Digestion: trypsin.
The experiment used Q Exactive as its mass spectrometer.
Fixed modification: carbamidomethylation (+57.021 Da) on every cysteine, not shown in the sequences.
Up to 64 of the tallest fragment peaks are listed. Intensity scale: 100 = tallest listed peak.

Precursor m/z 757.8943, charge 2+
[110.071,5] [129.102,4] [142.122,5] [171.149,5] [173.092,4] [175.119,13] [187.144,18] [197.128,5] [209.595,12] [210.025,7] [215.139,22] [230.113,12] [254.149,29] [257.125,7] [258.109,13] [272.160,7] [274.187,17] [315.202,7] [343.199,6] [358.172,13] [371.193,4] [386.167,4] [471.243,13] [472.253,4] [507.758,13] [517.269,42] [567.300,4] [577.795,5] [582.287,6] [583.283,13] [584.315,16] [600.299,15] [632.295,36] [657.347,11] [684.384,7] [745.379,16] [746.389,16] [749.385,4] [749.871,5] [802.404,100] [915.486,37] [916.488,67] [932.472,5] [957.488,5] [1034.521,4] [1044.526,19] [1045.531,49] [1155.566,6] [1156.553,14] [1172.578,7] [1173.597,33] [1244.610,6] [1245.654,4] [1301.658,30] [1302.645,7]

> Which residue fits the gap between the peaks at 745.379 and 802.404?
Gap of 57.025 observed, consistent with residue mass 57.021 for glycine (G).

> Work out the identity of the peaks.
y(1) 175.12, y(2) 274.19, y(5) 517.27, y(6) 632.30, y(7) 745.38, y(8) 802.40, y(9) 915.49, y(10) 1044.53, y(11) 1172.58, b(2) 215.14, b(3) 272.16, b(4) 343.20, b(6) 600.30, y(11)-NH3 1155.57, y(11)-H2O 2+ 577.80, b(2)-H2O 197.13, b(3)-H2O 254.15, b(6)-H2O 582.29, a(2) 187.14, a(4) 315.20, precursor-NH3 2+ 749.39, internal-TGA 230.11, internal-GAQ 257.13, internal-QE 258.11, internal-TGAQ 358.17, internal-QEL 371.19, internal-GAQE 386.17

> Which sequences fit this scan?
LTGAQELGIDGGEVR (very high, 99%)

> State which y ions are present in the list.
y1, y2, y5, y6, y7, y8, y9, y10 and y11.

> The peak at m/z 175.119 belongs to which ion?
m/z 175.119 is assigned as y(1), that is, the last residue (R), charge 1+.

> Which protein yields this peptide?
Multidrug ABC transporter ATPase (RAM_42385, A0A9R0UDC2), residues 255 to 269.